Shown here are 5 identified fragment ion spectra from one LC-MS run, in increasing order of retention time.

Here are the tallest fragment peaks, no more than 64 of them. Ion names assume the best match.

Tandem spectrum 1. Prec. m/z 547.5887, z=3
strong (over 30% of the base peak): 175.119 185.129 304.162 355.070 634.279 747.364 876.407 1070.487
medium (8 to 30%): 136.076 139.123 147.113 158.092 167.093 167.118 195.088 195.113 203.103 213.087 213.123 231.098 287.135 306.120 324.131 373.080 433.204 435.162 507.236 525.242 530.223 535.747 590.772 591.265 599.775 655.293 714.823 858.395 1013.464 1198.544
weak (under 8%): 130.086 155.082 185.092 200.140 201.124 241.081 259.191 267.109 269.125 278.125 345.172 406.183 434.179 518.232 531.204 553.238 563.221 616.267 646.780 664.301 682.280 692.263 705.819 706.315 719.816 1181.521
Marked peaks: {"158.092": "y1-NH3", "167.093": "GH-CO internal", "175.119": "y1", "185.129": "a2", "195.088": "GH internal", "195.113": "b2-H2O", "201.124": "VT internal", "203.103": "TE-CO internal", "213.087": "TE-H2O internal", "213.123": "b2", "231.098": "TE internal", "267.109": "HE internal", "287.135": "y2-NH3", "304.162": "y2", "306.120": "GHE-H2O internal", "324.131": "GHE internal", "433.204": "y3", "507.236": "y8++", "530.223": "y4-NH3", "535.747": "y9++", "590.772": "y10-H2O++", "591.265": "y10-NH3++", "599.775": "y10++", "616.267": "y5-H2O", "634.279": "y5", "655.293": "y11-H2O++", "664.301": "y11++", "705.819": "y12-H2O++", "706.315": "y12-H2O++ isotope", "714.823": "y12++", "747.364": "y6", "858.395": "y7-H2O", "876.407": "y7", "1013.464": "y8", "1070.487": "y9", "1181.521": "y10-NH3", "1198.544": "y10"}
Candidate: [+42.0106]-AVTEQGHELSNEER, 0.99
PTMs: acetylation on the N-terminus

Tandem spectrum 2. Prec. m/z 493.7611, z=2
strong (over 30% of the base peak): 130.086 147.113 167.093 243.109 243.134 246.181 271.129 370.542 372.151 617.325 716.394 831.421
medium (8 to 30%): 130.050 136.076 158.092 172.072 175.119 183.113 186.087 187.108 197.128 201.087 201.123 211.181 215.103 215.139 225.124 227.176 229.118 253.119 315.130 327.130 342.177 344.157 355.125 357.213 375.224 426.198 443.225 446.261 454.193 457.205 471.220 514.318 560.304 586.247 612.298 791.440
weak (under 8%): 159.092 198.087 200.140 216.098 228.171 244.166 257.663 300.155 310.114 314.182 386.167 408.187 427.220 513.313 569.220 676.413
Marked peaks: {"130.086": "y1-NH3", "147.113": "y1", "158.092": "NA-CO internal", "172.072": "GN internal", "186.087": "NA internal", "187.108": "DV-CO internal", "201.087": "AE internal", "201.123": "EV-CO internal", "215.103": "DV internal", "228.171": "y2-H2O", "229.118": "EV internal", "243.109": "GNA internal", "243.134": "a2", "246.181": "y2", "253.119": "b2-H2O", "271.129": "b2", "300.155": "AEV internal", "315.130": "NAE internal", "342.177": "VGNA internal", "357.213": "y3-H2O", "372.151": "GNAE internal", "375.224": "y3", "386.167": "DVGN internal", "427.220": "b4", "446.261": "y4", "560.304": "y5", "612.298": "b6", "617.325": "y6", "716.394": "y7", "831.421": "y8"}
Candidate: [+42.0106]-LDVGNAEVK, 0.99
PTMs: acetylation on the N-terminus

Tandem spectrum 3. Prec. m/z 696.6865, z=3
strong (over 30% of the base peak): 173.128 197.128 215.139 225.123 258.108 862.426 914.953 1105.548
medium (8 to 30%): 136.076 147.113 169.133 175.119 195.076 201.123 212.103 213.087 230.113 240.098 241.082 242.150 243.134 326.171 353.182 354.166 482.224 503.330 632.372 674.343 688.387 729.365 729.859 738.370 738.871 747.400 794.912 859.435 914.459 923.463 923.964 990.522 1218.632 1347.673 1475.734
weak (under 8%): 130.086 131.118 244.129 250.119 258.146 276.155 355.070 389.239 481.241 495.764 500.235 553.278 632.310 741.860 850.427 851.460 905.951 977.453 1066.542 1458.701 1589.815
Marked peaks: {"130.086": "y1-NH3", "147.113": "y1", "173.128": "SL-CO internal", "201.123": "SL internal", "215.139": "a2", "225.123": "b2-H2O", "230.113": "QE-CO internal", "240.098": "QE-H2O internal", "242.150": "IQ internal", "243.134": "b2", "244.129": "DK internal", "258.108": "QE internal", "353.182": "b3-H2O", "354.166": "b3-NH3", "482.224": "b4-H2O", "495.764": "y8++", "500.235": "b4", "503.330": "y4", "553.278": "y9++", "632.372": "y5", "674.343": "y11++", "729.365": "y12-H2O++", "729.859": "y12-NH3++", "738.370": "y12++", "738.871": "y12++ isotope", "747.400": "y6", "794.912": "y13++", "850.427": "y14-H2O++", "859.435": "y14++", "862.426": "y7", "914.459": "y15-H2O++", "914.953": "y15-NH3++", "923.463": "y15++", "923.964": "y15++ isotope", "990.522": "y8", "1105.548": "y9", "1218.632": "y10", "1347.673": "y11", "1458.701": "y12-NH3", "1475.734": "y12"}
Candidate: [+42.0106]-SIQEIQELDKDDESLRK, 0.99
PTMs: acetylation on the N-terminus

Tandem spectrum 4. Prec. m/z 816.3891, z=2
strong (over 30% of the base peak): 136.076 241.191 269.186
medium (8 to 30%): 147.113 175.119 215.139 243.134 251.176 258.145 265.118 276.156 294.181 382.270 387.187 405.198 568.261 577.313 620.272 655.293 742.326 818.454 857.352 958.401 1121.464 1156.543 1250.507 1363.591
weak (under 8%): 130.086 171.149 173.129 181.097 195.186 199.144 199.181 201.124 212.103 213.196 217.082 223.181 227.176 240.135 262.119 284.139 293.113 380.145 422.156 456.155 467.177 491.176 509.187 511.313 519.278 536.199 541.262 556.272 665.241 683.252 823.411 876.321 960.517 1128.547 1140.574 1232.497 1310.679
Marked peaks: {"130.086": "y1-NH3", "136.076": "immonium Y", "147.113": "y1", "199.181": "LL-CO internal", "215.139": "LE-CO internal", "217.082": "TD internal", "227.176": "LL internal", "241.191": "a2", "243.134": "LE internal", "251.176": "b2-H2O", "258.145": "y2-H2O", "265.118": "YT internal", "269.186": "b2", "276.156": "y2", "293.113": "EY internal", "380.145": "YTD internal", "382.270": "b3", "387.187": "y3-H2O", "405.198": "y3", "422.156": "YEE internal", "467.177": "YTDS internal", "509.187": "EYTD internal", "511.313": "b4", "519.278": "LLEY internal", "568.261": "y4", "655.293": "y5", "742.326": "y6", "857.352": "y7", "958.401": "y8", "1121.464": "y9", "1232.497": "y10-H2O", "1250.507": "y10", "1363.591": "y11"}
Candidate: [+42.0106]-LLLEYTDSSYEEK, 0.99
PTMs: acetylation on the N-terminus

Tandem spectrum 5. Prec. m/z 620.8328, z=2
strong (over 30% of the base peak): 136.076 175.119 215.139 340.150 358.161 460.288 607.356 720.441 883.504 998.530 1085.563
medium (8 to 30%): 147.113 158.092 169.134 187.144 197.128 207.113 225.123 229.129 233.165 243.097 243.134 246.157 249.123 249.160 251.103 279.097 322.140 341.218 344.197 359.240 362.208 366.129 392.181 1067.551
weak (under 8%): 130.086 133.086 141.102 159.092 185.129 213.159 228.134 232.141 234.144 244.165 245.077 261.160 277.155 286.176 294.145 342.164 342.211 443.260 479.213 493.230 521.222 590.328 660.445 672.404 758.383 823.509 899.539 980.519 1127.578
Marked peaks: {"136.076": "immonium Y", "158.092": "y1-NH3", "175.119": "y1", "185.129": "LA internal", "215.139": "a2", "225.123": "b2-H2O", "229.129": "y2-NH3", "233.165": "LF-CO internal", "243.134": "b2", "246.157": "y2", "249.123": "FT internal", "249.160": "YL-CO internal", "251.103": "DY-CO internal", "261.160": "LF internal", "277.155": "YL internal", "279.097": "DY internal", "286.176": "TLA internal", "340.150": "b3-H2O", "342.211": "y3-NH3", "344.197": "LFT-H2O internal", "358.161": "b3", "359.240": "y3", "362.208": "LFT internal", "366.129": "SDY internal", "392.181": "DYL internal", "443.260": "y4-NH3", "460.288": "y4", "479.213": "SDYL internal", "493.230": "a4", "521.222": "b4", "590.328": "y5-NH3", "607.356": "y5", "720.441": "y6", "883.504": "y7", "980.519": "y8-H2O", "998.530": "y8", "1067.551": "y9-H2O", "1085.563": "y9"}
Candidate: [+42.0106]-LSDYLFTLAR, 0.99
PTMs: acetylation on the N-terminus

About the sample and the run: Sample: Homo sapiens. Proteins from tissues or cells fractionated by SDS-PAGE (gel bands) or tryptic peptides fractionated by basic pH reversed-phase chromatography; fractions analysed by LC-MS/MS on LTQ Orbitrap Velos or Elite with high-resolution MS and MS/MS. Recorded for this sample: clinical group: histologically normal; time: fetal; material: ovary; extract: SDS-PAGE gel protein fractionation; method: gel fractionation, LTQ Orbitrap Velos; fraction: 20. For digestion, trypsin was used. Fragmentation technique: HCD.